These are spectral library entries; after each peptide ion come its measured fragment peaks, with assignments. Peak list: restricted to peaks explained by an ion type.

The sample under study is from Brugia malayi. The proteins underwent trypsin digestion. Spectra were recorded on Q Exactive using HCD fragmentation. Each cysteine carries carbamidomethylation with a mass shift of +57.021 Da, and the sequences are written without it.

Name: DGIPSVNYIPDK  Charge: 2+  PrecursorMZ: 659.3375
129.102 [14.9] = y1-H2O;
130.086 [14.8] = y1-NH3;
136.076 [17.5] = Y immonium;
147.113 [19.4] = y1;
213.087 [12.7] = int PD;
214.118 [11.9] = int VN;
250.119 [14.5] = int NY-CO;
258.145 [12.5] = a3;
262.140 [21.0] = y2;
266.150 [16.4] = int PSV-H2O;
278.114 [13.6] = int NY;
284.160 [7.2] = int PSV;
286.140 [10.8] = b3;
301.150 [12.1] = int SVN;
359.192 [70.1] = y3;
377.182 [7.1] = int VNY;
391.198 [9.9] = int NYI;
398.203 [16.7] = int PSVN;
472.277 [9.2] = y4;
516.772 [100.0] = y9^2;
561.267 [19.1] = int PSVNY;
674.351 [10.7] = int PSVNYI;
749.383 [8.3] = y6;
848.451 [7.3] = y7;
935.483 [10.5] = y8;
1032.537 [55.2] = y9
Confidence: firm

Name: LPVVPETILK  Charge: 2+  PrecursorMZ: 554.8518
129.102 [26.8] = y1-H2O;
130.086 [16.3] = y1-NH3;
147.113 [22.5] = y1;
183.149 [35.6] = a2;
211.144 [40.6] = b2;
260.197 [16.5] = y2;
296.197 [32.7] = int PVV;
310.139 [46.6] = int PET-H2O;
310.212 [22.3] = b3;
328.150 [56.3] = int PET;
381.285 [11.6] = a4;
409.280 [12.0] = b4;
441.234 [20.3] = int PETI;
474.327 [10.8] = y4;
498.310 [63.2] = y9^2;
700.423 [100.0] = y6;
799.491 [46.7] = y7;
898.560 [32.4] = y8
Confidence: firm